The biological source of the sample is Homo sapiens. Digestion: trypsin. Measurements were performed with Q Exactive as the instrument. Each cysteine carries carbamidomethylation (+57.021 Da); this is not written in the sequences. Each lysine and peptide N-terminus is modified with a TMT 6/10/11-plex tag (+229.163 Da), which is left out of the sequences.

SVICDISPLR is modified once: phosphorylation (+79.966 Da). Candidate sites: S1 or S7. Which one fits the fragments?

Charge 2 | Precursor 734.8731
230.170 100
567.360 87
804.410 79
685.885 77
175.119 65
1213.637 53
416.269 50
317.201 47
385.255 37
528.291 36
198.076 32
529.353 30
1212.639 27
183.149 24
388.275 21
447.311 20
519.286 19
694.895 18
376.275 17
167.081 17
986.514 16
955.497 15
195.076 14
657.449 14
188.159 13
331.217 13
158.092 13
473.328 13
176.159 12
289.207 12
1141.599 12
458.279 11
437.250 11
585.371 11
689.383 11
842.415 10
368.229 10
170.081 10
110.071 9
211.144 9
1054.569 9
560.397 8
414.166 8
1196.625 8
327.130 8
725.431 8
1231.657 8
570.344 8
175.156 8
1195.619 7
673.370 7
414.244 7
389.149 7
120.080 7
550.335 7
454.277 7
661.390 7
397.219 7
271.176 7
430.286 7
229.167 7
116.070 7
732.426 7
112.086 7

The modification resides on S7; written in full, SVICDIS[+79.9663]PLR. The ion evidence from b(1) at 317.201, b(2) at 416.269 and b(5) at 804.410 matches a modified S7 and not a modification on S1.

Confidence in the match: almost certain
Fragment matches: {"R-NH3 immonium": 112.086, "y(1)-NH3": 158.092, "y(1)": 175.119, "internal-PL-CO": 183.149, "internal-PL": 211.144, "intact tag": 230.170, "y(2)-NH3": 271.176, "a(1)": 289.207, "b(1)": 317.201, "y(3)-NH3": 368.229, "y(3)": 385.255, "a(2)": 388.275, "internal-ICD": 389.149, "b(2)": 416.269, "y(4)-H3PO4": 454.277, "b(3)": 529.353, "y(5)-H3PO4": 567.360, "a(4)": 661.390, "precursor-H3PO4++": 685.885, "b(4)": 689.383, "b(5)": 804.410, "y(7)-H3PO4": 842.415, "y(8)-H3PO4": 955.497, "b(7)-H3PO4": 986.514, "y(9)-H3PO4": 1054.569}